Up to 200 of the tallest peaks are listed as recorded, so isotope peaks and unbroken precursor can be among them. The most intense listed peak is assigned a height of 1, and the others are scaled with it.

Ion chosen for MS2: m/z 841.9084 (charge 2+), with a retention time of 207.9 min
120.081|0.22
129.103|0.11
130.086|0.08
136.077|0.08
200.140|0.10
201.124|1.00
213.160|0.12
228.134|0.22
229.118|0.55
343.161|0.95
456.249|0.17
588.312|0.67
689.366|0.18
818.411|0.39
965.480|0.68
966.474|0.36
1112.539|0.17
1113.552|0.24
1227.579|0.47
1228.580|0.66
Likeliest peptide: DLNLDFFETPTGWK (99%)
Modified residues: none
Formula: C79H111N17O24
Theoretical neutral mass: 1681.7988 Da
Error: +2.1 ppm
Explained intensity: 89%
Bond coverage: 8 of 13
From protein: phosphoglucomutase (alpha-D-glucose-1,6-bisphosphate-dependent) (PGM2, B8C140)
Residues: 335-348
Precursor neutral mass: 1681.802 Da
Stretches of unproven order: D1-L2, P10-K14
Matched peaks: imm F = 120.08 | y_1-H2O+ = 129.10 | y_1-NH3+ = 130.09 | internal-LN-CO = 200.14 | a_2+ = 201.12 | internal-LN = 228.13 | b_2+ = 229.12 | b_3+ = 343.16 | b_4+ = 456.25 | y_5+ = 588.31 | y_6+ = 689.37 | y_7+ = 818.41 | y_8+ = 965.48 | y_9+ = 1112.54 | y_10+ = 1227.58 | y_10+ isotope = 1228.58

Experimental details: Conditions of this sample: organism: Thalassiosira pseudonana; strain: CCMP1335; material: whole cells; treatment: zinc added (no cobalt); time: log phase; medium: EDTA-buffered trace metal seawater medium. The digesting enzyme was trypsin. Measured on Q Exactive.